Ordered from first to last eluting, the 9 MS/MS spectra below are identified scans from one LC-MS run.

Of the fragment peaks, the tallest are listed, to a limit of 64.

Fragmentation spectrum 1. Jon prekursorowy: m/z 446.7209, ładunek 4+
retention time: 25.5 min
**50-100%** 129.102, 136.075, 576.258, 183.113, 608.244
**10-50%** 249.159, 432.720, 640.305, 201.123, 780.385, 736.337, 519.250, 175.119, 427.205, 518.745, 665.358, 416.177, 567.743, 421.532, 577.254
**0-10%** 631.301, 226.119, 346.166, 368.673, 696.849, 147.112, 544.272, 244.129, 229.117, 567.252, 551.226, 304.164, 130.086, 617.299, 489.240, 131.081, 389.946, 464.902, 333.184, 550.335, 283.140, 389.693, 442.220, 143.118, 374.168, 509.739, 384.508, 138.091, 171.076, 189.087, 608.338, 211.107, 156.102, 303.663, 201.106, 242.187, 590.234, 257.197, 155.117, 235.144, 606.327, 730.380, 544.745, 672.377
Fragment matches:
175.119,y1
304.164,y2
551.226,y4
608.244,y5
736.337,y6
368.673,y6++
432.720,y7++
518.745,y9++
346.166,y9+++
576.258,y10++
384.508,y10+++
640.305,y11++
427.205,y11+++
696.849,y12++
464.902,y12+++
519.250,y13+++
389.693,y13++++
229.117,b2
590.234,y5-H2O
509.739,y9-H2O++
567.252,y10-H2O++
567.743,y10-NH3++
631.301,y11-H2O++
211.107,b2-H2O
374.168,b3-H2O
730.380,b6-H2O
201.123,a2
442.220,prec-H2O++++
242.187,IK internal
244.129,KN[+0.9840] internal
257.197,KK internal
416.177,KN[+0.9840]GD internal
136.075,Imm-Y
389.946,y13++++ 13C
Possible sequences:
1. EVYIKN[+0.9840]GDKKGSC[+57.0215]ER (prob. 0.99)
Precursor mass error: -1.4 ppm
Bond coverage: 11 of 14
Organism: Homo sapiens

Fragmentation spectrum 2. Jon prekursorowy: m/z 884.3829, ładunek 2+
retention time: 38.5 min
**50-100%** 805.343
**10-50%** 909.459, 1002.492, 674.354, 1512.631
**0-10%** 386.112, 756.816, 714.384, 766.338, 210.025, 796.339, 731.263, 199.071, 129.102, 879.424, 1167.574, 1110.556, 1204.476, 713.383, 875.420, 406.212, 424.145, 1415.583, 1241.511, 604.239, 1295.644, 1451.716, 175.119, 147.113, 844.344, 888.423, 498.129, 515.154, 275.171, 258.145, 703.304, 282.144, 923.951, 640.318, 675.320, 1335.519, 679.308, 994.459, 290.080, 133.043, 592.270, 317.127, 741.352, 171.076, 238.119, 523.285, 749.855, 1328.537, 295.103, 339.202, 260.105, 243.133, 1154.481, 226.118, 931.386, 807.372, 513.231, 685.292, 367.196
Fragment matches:
147.113,y1
275.171,y2
406.212,y3
592.270,y5
679.308,y6
766.338,y7
879.424,y8
994.459,y9
1154.481,y10
1241.511,y11
1328.537,y12
1415.583,y13
1512.631,y14
756.816,y14++
805.343,y15++
129.102,y1-H2O
258.145,y2-NH3
796.339,y15-H2O++
238.119,b3-H2O
260.105,MQ internal
282.144,SPP internal
133.043,Imm-C(cam)
Possible sequences:
1. ASPPSSSC[+57.0215]N[+0.9840]ISSGEMQK (prob. 0.99)
Precursor mass error: +3.5 ppm
Bond coverage: 14 of 16
Organism: Homo sapiens

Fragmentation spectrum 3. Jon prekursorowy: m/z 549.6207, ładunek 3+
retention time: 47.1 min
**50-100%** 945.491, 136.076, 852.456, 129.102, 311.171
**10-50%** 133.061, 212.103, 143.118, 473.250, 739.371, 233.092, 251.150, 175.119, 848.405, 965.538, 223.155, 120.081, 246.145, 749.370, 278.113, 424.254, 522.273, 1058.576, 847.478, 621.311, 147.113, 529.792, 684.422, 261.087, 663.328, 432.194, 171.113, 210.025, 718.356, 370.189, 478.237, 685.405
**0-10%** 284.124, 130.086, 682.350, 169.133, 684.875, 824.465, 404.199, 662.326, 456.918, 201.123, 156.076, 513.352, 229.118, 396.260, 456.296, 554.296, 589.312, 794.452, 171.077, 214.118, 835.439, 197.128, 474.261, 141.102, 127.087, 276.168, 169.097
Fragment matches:
175.119,y1
621.311,y5
749.370,y6
945.491,y8
473.250,y8++
1058.576,y9
529.792,y9++
684.875,y12++
456.918,y12+++
278.113,b2
261.087,b2-NH3
311.171,PNV internal
424.254,PNVL internal
136.076,Imm-Y
Possible sequences:
1. YNPNVLPVQC[+57.0215]TGKR via the M+1 peak (prob. 0.90)
Bond coverage: 6 of 13
Organism: Homo sapiens

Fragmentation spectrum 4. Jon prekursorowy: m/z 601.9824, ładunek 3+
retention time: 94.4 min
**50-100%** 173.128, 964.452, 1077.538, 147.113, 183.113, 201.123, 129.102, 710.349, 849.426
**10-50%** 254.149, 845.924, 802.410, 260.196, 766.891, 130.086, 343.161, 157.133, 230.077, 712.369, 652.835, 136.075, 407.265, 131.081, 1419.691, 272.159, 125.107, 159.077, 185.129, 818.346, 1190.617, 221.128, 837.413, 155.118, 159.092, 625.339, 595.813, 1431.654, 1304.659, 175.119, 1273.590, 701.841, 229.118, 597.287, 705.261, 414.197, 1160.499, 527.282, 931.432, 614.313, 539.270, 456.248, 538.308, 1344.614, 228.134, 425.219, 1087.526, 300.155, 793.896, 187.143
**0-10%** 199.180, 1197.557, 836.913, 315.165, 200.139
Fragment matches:
147.113,y1
260.196,y2
407.265,y3
538.308,y4
625.339,y5
712.369,y6
849.426,y7
425.219,y7++
964.452,y8
1077.538,y9
539.270,y9++
1190.617,y10
595.813,y10++
1304.659,y11
652.835,y11++
1419.691,y12
710.349,y12++
766.891,y13++
802.410,y14++
845.924,y15++
201.123,b2
272.159,b3
614.313,b6
129.102,y1-H2O
130.086,y1-NH3
701.841,y12-NH3++
793.896,y14-NH3++
836.913,y15-H2O++
837.413,y15-NH3++
183.113,b2-H2O
254.149,b3-H2O
597.287,b6-NH3
173.128,a2
131.081,SA-CO internal
157.133,AL-CO internal
159.077,SA internal
185.129,AL internal
200.139,NL-CO internal
228.134,NL internal
229.118,LD internal
230.077,DN internal
300.155,ALD internal
343.161,LDN internal
414.197,ALDN internal
Possible sequences:
1. LSALDNLLN[+0.9840]HSSMFLK (prob. 0.99)
Precursor mass error: +0.9 ppm
Bond coverage: 15 of 15
Organism: Homo sapiens

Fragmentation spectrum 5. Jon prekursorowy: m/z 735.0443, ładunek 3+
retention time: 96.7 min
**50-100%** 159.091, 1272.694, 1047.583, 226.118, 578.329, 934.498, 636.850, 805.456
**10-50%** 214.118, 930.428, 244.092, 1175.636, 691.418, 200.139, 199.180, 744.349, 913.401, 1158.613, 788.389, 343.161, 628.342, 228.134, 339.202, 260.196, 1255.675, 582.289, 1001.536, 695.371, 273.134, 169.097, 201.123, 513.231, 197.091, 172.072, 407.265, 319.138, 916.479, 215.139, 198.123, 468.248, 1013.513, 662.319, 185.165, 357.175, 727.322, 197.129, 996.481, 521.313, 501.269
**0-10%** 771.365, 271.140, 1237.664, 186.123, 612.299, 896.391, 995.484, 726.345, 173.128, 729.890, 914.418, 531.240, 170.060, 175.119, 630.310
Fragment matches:
260.196,y2
407.265,y3
521.313,y4
578.329,y5
691.418,y6
805.456,y7
934.498,y8
1047.583,y9
1175.636,y10
1272.694,y11
636.850,y11++
729.890,y12++
214.118,b2
343.161,b3
630.310,b6
744.349,b7
930.428,b8
916.479,y8-H2O
1158.613,y10-NH3
1255.675,y11-NH3
628.342,y11-NH3++
197.091,b2-NH3
612.299,b6-H2O
726.345,b7-H2O
727.322,b7-NH3
913.401,b8-NH3
186.123,a2
172.072,GN internal
173.128,SL-CO internal
198.123,PQ-CO internal
200.139,LN-CO internal
201.123,SL internal
226.118,PQ internal
228.134,LN internal
244.092,NE internal
319.138,GNF internal
339.202,PQL internal
357.175,LEN internal
468.248,PQLE internal
582.289,PQLEN internal
695.371,PQLENI internal
159.091,Imm-W
Possible sequences:
1. VNESSLNWPQLENIGNFIK via the M+1 peak (prob. 0.90)
Bond coverage: 14 of 18
Organism: Homo sapiens

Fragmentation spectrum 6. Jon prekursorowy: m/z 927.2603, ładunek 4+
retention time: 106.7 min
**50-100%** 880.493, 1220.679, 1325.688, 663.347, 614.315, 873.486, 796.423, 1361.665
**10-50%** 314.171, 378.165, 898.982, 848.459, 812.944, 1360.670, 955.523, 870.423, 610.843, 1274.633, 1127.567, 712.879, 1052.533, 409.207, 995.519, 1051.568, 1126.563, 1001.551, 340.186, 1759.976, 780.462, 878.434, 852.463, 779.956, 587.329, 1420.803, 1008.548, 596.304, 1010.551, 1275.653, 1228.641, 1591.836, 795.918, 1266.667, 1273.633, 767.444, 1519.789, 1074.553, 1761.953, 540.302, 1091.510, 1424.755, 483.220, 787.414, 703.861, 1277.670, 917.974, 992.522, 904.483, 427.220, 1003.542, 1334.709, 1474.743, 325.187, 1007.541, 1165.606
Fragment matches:
873.486,y8
1010.551,y9
1420.803,y13
767.444,y14++
1759.976,y16
880.493,y16++
587.329,y16+++
1001.551,y18++
314.171,b3
1220.679,b11
610.843,b11++
795.918,b14++
852.463,b15++
992.522,y9-H2O
787.414,b14-NH3++
340.186,EIP internal
427.220,PEIS internal
540.302,PEISL internal
796.423,b14++ 13C
Possible sequences:
1. IAELEMGLLHLQQNIEIPEISLPIHPMITNVAK via the M+1 peak (prob. 0.90)
Bond coverage: 9 of 32
Organism: Homo sapiens

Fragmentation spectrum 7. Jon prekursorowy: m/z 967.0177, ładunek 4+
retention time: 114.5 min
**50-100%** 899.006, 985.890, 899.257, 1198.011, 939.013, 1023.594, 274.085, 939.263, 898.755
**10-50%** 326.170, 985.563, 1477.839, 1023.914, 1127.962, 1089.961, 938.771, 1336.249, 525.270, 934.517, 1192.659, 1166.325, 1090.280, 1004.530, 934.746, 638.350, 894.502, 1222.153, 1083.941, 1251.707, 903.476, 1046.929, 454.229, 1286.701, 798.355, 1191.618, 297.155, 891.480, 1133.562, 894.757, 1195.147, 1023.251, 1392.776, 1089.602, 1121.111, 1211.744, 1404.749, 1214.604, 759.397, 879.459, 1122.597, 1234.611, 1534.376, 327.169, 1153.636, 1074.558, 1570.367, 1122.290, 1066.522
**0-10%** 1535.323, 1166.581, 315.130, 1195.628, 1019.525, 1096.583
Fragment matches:
1211.744,y10
1121.111,y19++
1286.701,y22++
1336.249,y23++
1392.776,y24++
1477.839,y26++
985.563,y26+++
1534.376,y27++
1023.251,y27+++
1046.929,y28+++
1089.602,y29+++
1127.962,y30+++
1198.011,y32+++
898.755,y32++++
938.771,y33++++
274.085,b2
798.355,b7
315.130,DQA internal
326.170,PLD internal
454.229,PLDQ internal
525.270,PLDQA internal
638.350,PLDQAI internal
899.006,y32++++ 13C
899.257,y32++++ 13C2
985.890,y26+++ 13C
Possible sequences:
1. [+42.0106]-AC[+57.0215]PLDQAIGLLVAIFHKYSGREGDKHTLSKKELK (prob. 0.90)
Precursor mass error: -7.8 ppm
Bond coverage: 12 of 33
Organism: Homo sapiens

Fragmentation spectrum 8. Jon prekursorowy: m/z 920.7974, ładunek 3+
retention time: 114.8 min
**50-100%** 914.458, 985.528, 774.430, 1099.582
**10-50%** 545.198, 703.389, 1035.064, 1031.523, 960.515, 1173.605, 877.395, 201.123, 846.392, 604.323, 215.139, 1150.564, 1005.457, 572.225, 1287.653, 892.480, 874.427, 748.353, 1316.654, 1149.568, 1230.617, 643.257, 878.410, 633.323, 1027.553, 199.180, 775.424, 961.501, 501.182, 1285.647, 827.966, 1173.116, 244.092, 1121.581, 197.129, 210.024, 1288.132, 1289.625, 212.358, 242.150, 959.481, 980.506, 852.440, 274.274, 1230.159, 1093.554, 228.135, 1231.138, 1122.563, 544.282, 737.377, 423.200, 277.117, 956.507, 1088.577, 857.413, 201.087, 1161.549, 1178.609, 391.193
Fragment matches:
604.323,y5
703.389,y6
774.430,y7
960.515,y8
827.966,y15++
892.480,y16++
985.528,y17++
1035.064,y18++
1099.582,y19++
1173.116,y20++
1287.653,y22++
545.198,b5-NH3
914.458,prec-H2O+++
242.150,GLA internal
Possible sequences:
1. QGDNFEVWERPLSGLAWAVAMINR via the M+1 peak (prob. 0.85)
Bond coverage: 11 of 23
Organism: Homo sapiens

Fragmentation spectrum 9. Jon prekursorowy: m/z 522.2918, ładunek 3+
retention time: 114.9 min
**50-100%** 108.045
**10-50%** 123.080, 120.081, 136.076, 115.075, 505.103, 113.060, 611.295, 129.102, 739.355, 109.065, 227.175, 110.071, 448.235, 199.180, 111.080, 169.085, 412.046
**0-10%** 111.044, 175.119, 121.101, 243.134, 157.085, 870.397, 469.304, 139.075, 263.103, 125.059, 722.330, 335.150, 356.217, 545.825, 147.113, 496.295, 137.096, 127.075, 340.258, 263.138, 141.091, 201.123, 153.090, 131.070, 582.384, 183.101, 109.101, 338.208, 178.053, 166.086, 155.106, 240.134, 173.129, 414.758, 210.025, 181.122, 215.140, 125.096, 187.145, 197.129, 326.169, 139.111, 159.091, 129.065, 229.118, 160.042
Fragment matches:
175.119,y1
335.150,y2
448.235,y3
611.295,y4
739.355,y5
870.397,y6
243.134,b2
356.217,b3
469.304,b4
582.384,b5
722.330,y5-NH3
338.208,b3-H2O
215.140,a2
340.258,LLL internal
136.076,Imm-Y
Possible sequences:
1. ELLLLLMQYLC[+57.0215]R (prob. 0.99)
Precursor mass error: +1.2 ppm
Bond coverage: 10 of 11
Organism: Homo sapiens

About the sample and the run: The sample was taken from Homo sapiens. Recorded for this sample: material: lung tissue; clinical group: adjacent non-malignant lung tissue; method: nanoLC-MS/MS, Q Exactive Plus, data-dependent, label-free. The digesting enzyme was trypsin. Fragmentation = HCD.